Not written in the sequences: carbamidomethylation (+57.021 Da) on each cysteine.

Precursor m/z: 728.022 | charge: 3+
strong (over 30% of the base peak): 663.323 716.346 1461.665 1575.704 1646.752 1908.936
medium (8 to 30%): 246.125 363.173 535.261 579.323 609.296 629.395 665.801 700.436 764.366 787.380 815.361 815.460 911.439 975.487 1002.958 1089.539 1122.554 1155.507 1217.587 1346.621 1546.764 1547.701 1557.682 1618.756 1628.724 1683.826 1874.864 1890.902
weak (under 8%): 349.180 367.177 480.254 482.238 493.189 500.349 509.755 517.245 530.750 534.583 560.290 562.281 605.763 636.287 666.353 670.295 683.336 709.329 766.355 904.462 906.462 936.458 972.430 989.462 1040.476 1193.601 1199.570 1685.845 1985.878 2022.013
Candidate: CLPQHPQQAFCDAEIVIR
Confidence in the match: confident
Next best: n/a
Modified residues: only the fixed ones | Formula: C94H148N28O28S2 | Monoisotopic mass: 2181.0459 Da | Share of listed intensity explained: 35% | Backbone bonds with an ion: 13 of 17 | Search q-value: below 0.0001 | Precursor neutral mass: 2181.044 Da
Fragment annotation: 246.125 a2; 367.177 b6++; 500.349 y4; 530.750 b9++; 629.395 y5; 636.287 b5; 700.436 y6; 716.346 y12-H2O++; 815.460 y7; 906.462 y15++; 972.430 b8-NH3; 975.487 y8; 989.462 b8; 1122.554 y9; 1193.601 y10; 1546.764 y13; 1683.826 y14; 1890.902 y16-H2O; 1908.936 y16; 2022.013 y17

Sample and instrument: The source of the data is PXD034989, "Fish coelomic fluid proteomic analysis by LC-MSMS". Peptides were generated by digestion with trypsin. The instrument used was timsTOF Pro.